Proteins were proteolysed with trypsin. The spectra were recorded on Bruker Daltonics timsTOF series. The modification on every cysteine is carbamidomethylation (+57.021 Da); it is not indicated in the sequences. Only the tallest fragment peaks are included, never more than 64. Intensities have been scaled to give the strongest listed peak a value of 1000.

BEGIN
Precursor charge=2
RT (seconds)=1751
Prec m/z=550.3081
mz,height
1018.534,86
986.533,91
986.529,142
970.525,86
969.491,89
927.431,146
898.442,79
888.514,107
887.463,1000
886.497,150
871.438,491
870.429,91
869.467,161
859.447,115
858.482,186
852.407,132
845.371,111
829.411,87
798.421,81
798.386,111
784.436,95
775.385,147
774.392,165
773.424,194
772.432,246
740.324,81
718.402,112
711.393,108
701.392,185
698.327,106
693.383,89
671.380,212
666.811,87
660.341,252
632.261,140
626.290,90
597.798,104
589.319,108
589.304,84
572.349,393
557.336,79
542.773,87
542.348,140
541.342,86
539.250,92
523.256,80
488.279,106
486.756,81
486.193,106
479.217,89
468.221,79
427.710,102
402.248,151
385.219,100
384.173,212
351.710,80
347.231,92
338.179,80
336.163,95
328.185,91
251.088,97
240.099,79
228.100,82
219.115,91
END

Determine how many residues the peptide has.
Residues: 10.

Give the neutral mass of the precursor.
Neutral mass = 2 × (m/z − 1.00728) = 1098.602 Da.

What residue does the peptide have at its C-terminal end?
Residue: arginine (R).

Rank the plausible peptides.
LVDAEGLINR
Certainty: 99%

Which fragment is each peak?
402.248: y3 | 572.349: y5 | 701.392: y6 | 772.432: y7 | 887.463: y8 | 986.529: y9 | 328.185: b3 | 385.219: y3-NH3 | 870.429: y8-NH3 | 969.491: y9-NH3

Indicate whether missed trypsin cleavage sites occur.
No, none.

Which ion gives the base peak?
The identity of the m/z 887.463 peak is y8: the last 8 residues (DAEGLINR), charge 1+.

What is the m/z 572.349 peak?
m/z 572.349 represents y5, namely the last 5 residues (GLINR), charge 1+.